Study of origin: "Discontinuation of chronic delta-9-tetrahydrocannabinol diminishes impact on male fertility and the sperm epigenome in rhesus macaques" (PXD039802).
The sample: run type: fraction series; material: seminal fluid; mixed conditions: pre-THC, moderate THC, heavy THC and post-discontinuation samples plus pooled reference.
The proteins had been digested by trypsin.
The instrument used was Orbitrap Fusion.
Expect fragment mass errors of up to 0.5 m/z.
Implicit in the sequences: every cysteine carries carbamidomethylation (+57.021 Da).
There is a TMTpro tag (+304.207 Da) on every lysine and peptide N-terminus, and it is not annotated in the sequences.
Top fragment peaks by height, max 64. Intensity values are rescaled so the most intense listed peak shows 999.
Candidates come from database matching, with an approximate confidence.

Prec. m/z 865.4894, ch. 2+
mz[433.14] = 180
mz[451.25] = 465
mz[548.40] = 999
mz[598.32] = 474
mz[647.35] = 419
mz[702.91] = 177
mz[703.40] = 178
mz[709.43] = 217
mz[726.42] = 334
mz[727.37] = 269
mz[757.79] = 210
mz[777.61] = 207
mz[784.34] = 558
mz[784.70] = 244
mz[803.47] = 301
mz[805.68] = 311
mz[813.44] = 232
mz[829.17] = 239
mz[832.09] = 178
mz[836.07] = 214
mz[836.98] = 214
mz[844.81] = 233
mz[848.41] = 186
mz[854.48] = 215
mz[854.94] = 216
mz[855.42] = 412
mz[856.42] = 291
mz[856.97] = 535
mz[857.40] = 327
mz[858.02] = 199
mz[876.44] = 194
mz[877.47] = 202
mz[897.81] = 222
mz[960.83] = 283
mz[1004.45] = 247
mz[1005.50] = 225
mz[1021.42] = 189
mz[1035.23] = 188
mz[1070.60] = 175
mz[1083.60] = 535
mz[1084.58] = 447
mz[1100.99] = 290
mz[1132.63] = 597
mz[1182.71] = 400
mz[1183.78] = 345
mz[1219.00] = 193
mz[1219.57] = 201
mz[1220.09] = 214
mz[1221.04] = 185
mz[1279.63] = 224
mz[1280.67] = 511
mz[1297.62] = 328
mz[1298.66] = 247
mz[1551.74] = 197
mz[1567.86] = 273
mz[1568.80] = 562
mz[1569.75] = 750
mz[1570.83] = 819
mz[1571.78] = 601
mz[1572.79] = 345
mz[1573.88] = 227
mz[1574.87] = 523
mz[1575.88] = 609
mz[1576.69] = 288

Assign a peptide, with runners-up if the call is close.
QDVTQQQFK (almost certain, 99%)

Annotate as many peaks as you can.
ion	m/z
b1	433.14
y1	451.25
b2	548.40
y2	598.32
b3	647.35
y3-NH3	709.43
y3	726.42
y4	854.48
b5	876.44
b6	1004.45
y6	1083.60
y6 13C	1084.58
b7	1132.63
y7	1182.71
y7 13C	1183.78
b8	1279.63
y8	1297.62
y8 13C	1298.66

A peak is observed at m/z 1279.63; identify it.
Peak m/z 1279.63 -> b8: the first 8 residues (QDVTQQQF), charge 1+.